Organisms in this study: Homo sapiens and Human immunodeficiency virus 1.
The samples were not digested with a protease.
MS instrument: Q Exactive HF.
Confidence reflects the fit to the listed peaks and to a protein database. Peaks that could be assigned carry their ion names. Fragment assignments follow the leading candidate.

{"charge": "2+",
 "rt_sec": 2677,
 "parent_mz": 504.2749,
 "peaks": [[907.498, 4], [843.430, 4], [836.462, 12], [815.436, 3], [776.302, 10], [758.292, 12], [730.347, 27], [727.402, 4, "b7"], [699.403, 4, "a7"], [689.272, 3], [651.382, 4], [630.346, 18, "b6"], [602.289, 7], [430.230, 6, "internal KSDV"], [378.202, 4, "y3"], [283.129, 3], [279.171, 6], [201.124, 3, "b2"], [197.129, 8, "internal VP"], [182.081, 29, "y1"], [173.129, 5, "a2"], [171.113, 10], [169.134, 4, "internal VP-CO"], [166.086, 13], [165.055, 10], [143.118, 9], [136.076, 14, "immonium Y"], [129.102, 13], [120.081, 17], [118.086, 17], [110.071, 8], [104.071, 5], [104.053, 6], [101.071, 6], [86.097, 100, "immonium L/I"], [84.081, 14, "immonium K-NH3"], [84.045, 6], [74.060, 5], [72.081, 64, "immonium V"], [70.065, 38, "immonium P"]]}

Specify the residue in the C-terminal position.
The residue is tyrosine (Y).

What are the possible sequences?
{"SIKSDVPVY": 0.98}

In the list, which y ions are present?
y1 and y3.

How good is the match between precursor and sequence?
Compared with the calculated m/z (504.2740), the error amounts to +1.7 ppm.